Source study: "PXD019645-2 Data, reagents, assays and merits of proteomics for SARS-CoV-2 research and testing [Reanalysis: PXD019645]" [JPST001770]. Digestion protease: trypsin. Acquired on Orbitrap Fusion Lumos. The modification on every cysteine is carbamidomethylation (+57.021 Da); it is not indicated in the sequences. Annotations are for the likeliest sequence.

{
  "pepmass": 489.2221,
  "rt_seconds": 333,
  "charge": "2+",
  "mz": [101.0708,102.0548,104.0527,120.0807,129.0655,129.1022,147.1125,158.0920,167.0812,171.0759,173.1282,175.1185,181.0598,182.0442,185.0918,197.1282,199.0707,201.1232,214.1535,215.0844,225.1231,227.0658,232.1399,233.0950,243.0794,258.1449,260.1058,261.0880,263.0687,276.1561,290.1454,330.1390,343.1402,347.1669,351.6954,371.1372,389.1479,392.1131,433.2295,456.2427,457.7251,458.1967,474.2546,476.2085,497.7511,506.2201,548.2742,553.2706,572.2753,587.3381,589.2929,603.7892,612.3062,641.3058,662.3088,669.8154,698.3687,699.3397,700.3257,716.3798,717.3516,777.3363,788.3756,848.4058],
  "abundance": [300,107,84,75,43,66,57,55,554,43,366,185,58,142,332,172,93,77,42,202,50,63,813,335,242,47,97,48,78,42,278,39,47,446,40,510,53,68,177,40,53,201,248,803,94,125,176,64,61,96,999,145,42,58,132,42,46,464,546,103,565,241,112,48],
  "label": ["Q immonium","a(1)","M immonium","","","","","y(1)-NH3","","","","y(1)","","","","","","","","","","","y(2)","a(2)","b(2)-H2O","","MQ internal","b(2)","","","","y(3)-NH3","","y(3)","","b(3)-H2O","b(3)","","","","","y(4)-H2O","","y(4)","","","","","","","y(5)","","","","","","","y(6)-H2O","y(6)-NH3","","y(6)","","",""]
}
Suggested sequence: EMQLEDGR
Match confidence: 99%
PTMs: none | Molecular formula: C38H64N12O16S | Bonds covered: 6 of 7 | Precursor neutral mass: 976.430 Da | Residues whose order the peaks leave open: E1-M2